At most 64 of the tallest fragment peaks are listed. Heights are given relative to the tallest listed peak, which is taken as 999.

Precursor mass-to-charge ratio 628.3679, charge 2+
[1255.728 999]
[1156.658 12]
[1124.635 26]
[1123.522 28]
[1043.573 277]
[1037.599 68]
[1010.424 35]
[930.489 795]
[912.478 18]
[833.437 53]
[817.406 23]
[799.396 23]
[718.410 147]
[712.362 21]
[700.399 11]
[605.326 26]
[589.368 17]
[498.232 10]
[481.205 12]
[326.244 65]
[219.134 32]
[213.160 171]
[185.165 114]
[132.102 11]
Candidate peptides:
1) VLLPDERTISL (99%)
Molecular formula: C56H98N14O18 | Precursor mass error: +2.3 ppm | Bond coverage: 8 of 10 | From protein: Cleavage stimulation factor subunit 1 (CSTF1, Q05048) | Residues: 368-378 | Protein's organism: Homo sapiens | Neutral mass: 1254.721 Da
Fragment annotation:
132.102,y1
219.134,y2
589.368,y5
718.410,y6
833.437,y7
930.489,y8
1043.573,y9
1156.658,y10
213.160,b2
326.244,b3
1037.599,b9
1124.635,b10
700.399,y6-H2O
912.478,y8-H2O
185.165,a2
1255.728,p
498.232,int(PDER)
712.362,int(PDERTI)

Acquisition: The biological source of the sample is Homo sapiens. Sample conditions: run type: fraction series; strain: SK-N-MC expressing HLA-A*02:01; material: cells; health: Ewing sarcoma; treatment: untreated; extract: HLA class I peptides (bb7.2 immunoprecipitation); fraction: 6. The peptides were not produced by a protease digestion step. Acquired on Orbitrap Fusion.